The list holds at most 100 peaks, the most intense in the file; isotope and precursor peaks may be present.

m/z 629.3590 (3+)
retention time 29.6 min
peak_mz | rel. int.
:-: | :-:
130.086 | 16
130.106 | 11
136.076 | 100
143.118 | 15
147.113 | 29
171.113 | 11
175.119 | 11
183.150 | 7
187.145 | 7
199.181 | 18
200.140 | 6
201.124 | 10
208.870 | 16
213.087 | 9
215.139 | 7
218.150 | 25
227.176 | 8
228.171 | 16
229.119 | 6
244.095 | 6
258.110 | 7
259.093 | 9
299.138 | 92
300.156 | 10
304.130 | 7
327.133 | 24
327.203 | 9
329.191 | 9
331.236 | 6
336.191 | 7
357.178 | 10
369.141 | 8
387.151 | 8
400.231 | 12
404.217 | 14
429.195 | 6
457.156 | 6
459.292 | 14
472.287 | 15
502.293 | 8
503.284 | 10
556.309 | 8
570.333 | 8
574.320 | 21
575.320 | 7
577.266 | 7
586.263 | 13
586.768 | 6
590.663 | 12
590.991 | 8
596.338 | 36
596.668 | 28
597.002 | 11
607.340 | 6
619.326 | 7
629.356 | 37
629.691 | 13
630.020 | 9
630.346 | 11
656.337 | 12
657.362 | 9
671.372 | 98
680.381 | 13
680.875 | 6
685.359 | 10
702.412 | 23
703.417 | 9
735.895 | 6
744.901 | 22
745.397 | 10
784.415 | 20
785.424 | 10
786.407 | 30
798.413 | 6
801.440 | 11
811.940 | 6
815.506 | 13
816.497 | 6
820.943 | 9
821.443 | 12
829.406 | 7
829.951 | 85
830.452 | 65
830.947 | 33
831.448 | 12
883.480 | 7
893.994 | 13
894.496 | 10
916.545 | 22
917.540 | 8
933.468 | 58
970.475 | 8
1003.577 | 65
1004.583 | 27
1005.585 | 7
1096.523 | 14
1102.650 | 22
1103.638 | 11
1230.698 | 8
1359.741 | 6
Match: VKGLEEQVSTLKDQLAK
Probability: 99%
Elemental formula: C82H144N22O28
Calculated monoisotopic mass: 1885.0520 Da
Matched intensity: 62%
Backbone bonds with an ion: 16 of 16
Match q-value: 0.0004
Protein match: Rootletin-like coiled-coil domain-containing protein (pdam_00009995, A0A3M6V0K0)
Peak identities:
* 147.113 = y1 +K
* 218.150 = y2 +A
* 331.236 = y3 +L
* 459.292 = y4 +Q
* 574.320 = y5 +D
* 702.412 = y6 +K
* 815.506 = y7 +L
* 916.545 = y8 +T
* 1003.577 = y9 +S
* 502.293 = y9^2
* 1102.650 = y10 +V
* 1230.698 = y11 +Q
* 1359.741 = y12 +E
* 680.381 = y12^2
* 744.901 = y13^2 +E
* 801.440 = y14^2 +L
* 829.951 = y15^2 +G
* 893.994 = y16^2 +K
* 596.338 = y16^3
* 228.171 = b2 +VK
* 784.415 = b7
* 883.480 = b8 +V
* 130.086 = y1-NH3
* 200.140 = y2-H2O
* 201.124 = y2-NH3
* 556.309 = y5-H2O
* 607.340 = y11-NH3^2
* 671.372 = y12-H2O^2
* 735.895 = y13-H2O^2
* 820.943 = y15-H2O^2
* 821.443 = y15-NH3^2
* 629.356 = prec^3
* 143.118 = internal-GL-CO
* 171.113 = internal-GL
* 187.145 = internal-TL-CO
* 215.139 = internal-TL
* 258.110 = internal-EQ
* 259.093 = internal-EE
* 300.156 = internal-GLE
* 357.178 = internal-EQV
* 369.141 = internal-EEQ-H2O
* 387.151 = internal-EEQ
* 429.195 = internal-GLEE
* 575.320 = y5 M+1
* 596.668 = y16^3 M+1
* 597.002 = y16^3 M+2
* 629.691 = prec^3 M+1
* 630.020 = prec^3 M+2
* 703.417 = y6 M+1
* 745.397 = y13^2 M+1
* 785.424 = b7 M+1
* 830.452 = y15^2 M+1
* 830.947 = y15^2 M+2
* 831.448 = y15^2 M+3
* 894.496 = y16^2 M+1
* 917.540 = y8 M+1
* 1004.583 = y9 M+1
* 1005.585 = y9 M+2

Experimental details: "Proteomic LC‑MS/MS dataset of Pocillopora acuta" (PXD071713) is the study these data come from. Material from Pocillopora acuta was analysed. Sample details: material: whole larvae (pool of 10); time: planula larva. Proteins were cut into peptides with trypsin. Fragmentation: HCD; instrument: Q Exactive HF.